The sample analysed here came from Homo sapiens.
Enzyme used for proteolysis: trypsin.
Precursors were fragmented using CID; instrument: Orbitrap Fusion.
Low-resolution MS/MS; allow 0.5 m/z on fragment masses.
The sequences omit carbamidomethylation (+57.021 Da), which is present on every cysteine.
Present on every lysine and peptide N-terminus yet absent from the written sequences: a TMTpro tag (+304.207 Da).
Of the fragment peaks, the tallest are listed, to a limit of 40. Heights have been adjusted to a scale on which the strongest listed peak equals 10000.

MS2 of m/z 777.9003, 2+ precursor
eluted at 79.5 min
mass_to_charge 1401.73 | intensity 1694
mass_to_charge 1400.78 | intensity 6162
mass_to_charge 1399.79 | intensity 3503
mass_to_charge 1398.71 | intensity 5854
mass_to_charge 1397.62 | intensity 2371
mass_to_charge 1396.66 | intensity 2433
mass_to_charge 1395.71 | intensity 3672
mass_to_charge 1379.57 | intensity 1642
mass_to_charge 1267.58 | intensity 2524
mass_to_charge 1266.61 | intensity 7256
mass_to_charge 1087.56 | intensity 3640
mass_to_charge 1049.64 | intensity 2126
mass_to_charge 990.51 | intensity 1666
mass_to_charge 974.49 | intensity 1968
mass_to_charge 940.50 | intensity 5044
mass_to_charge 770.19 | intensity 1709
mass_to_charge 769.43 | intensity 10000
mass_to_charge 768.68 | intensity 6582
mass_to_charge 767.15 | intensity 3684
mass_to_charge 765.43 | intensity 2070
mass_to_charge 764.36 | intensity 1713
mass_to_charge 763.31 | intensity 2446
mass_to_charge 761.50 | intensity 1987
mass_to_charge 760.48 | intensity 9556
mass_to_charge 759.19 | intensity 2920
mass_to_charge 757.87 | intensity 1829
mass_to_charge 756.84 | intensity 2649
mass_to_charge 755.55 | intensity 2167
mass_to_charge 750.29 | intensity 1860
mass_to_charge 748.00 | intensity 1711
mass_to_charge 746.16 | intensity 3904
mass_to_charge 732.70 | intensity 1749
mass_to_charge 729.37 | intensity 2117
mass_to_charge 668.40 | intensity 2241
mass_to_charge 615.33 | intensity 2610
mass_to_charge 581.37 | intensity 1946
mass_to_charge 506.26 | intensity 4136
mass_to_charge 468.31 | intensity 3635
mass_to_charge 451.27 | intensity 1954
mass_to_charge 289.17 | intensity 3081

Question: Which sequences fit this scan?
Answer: YLSSANPNDNR
Match confidence: 99%

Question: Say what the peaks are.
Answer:
| m/z | ion |
|---|---|
| 289.17 | y2 |
| 468.31 | b1 |
| 581.37 | b2 |
| 615.33 | y5 |
| 668.40 | b3 |
| 729.37 | y6 |
| 755.55 | b4 |
| 768.68 | precursor-H2O²⁺ |
| 940.50 | b6 |
| 974.49 | y9 |
| 1087.56 | y10 |
| 1266.61 | b9 |
| 1267.58 | b9+i |